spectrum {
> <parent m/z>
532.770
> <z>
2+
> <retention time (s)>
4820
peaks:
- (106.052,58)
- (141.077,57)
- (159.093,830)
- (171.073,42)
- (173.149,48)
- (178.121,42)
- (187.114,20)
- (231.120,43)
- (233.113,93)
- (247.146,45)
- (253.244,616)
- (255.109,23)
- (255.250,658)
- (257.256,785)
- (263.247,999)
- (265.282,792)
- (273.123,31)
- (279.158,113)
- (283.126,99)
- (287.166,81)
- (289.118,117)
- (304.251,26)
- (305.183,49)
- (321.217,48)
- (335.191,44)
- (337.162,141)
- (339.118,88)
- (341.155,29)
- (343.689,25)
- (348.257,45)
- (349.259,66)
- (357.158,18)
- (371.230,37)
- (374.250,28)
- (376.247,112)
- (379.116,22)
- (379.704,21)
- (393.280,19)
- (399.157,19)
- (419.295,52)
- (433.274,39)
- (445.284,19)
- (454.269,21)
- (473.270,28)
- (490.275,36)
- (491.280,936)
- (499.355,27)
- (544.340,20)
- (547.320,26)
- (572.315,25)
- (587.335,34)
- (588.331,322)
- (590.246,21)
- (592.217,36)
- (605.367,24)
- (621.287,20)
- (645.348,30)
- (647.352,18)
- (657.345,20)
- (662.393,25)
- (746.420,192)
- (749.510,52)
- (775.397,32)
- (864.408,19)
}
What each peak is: imm. W = 159.093, y3-H2O = 273.123, a1 = 348.257, b1 = 376.247, b2-H2O = 473.270, b2 = 491.280, b3 = 588.331
Possible identities:
#1 (tmtpro)-ADPWQGS (0.30)
#2 none of these (0.70)

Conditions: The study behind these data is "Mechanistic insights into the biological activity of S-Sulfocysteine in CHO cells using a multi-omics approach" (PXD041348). Sampled organism(s): Cricetulus griseus. Sample conditions: run type: fraction series; strain: CHO-K1 GS; material: cells; extract: tryptic peptides, high pH reversed-phase fraction; fraction: fraction 1. Peptides were produced with trypsin as the protease. Spectra were acquired on timsTOF Pro.